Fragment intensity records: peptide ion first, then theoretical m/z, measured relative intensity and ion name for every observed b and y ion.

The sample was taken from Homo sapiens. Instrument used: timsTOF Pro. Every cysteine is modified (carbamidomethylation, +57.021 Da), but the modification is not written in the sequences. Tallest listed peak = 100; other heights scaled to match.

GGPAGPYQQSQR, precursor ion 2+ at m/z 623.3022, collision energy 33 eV
518.268 78 y4
646.327 100 y5
809.390 45 y6
906.443 27 y7
963.464 37 y8
1034.501 5 y9
1071.485 29 b11

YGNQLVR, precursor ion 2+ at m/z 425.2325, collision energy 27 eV
221.092 55 b2
274.187 28 y2
335.135 66 b3
387.271 49 y3
515.330 70 y4
629.373 100 y5
686.394 97 y6

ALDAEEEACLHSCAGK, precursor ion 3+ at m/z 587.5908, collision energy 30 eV
300.155 68 b3
522.234 47 y5
631.269 95 y11^2
659.293 46 y6
695.790 92 y12^2
731.308 72 y13^2
772.377 91 y7
788.822 92 y14^2
932.408 7 y8
1003.445 100 y9
1132.487 28 y10
1261.530 28 y11

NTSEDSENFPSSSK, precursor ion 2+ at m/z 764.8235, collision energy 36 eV
408.209 70 y4
505.262 100 y5
547.199 90 b5
652.330 53 y6
766.373 64 y7
895.416 62 y8
982.448 60 y9
1097.475 47 y10
1226.517 23 y11
1313.549 65 y12

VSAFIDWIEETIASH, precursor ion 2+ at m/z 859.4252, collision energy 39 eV
258.145 76 b3
314.146 75 y3
405.213 74 b4
427.230 62 y4
518.297 62 b5
528.278 80 y5
633.324 100 b6
657.320 37 y6
786.363 42 y7
899.447 53 y8
1085.526 50 y9
1200.553 38 y10
1313.637 36 y11
1460.706 25 y12

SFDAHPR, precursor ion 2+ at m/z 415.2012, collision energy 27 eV
272.172 59 y2
350.135 42 b3
409.231 14 y3
480.268 74 y4
595.295 100 y5
742.363 33 y6

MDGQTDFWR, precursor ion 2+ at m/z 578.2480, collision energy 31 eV
361.198 40 y2
508.267 82 y3
533.202 20 b5
623.294 45 y4
648.229 23 b6
724.341 89 y5
909.421 100 y7
1024.448 29 y8

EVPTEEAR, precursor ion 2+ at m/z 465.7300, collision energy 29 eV
246.156 12 y2
375.199 20 y3
504.241 29 y4
605.289 100 y5
685.304 17 b6
702.342 53 y6
801.410 13 y7

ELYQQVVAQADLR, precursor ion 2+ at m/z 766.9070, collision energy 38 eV
288.203 35 y2
403.230 34 y3
406.197 23 b3
474.267 36 y4
534.256 31 b4
602.326 39 y5
662.314 35 b5
673.363 100 y6
761.383 23 b6
772.431 99 y7
871.500 80 y8
931.488 21 b8
999.558 79 y9
1127.617 47 y10
1290.680 23 y11

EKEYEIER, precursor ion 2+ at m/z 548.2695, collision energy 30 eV
304.162 29 y2
387.187 45 b3
417.246 27 y3
546.288 22 y4
550.251 20 b4
709.352 100 y5
792.377 45 b6
838.394 50 y6
966.489 58 y7

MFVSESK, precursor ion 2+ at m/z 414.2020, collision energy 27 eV
234.145 50 y2
363.187 28 y3
450.219 90 y4
549.288 100 y5
696.356 30 y6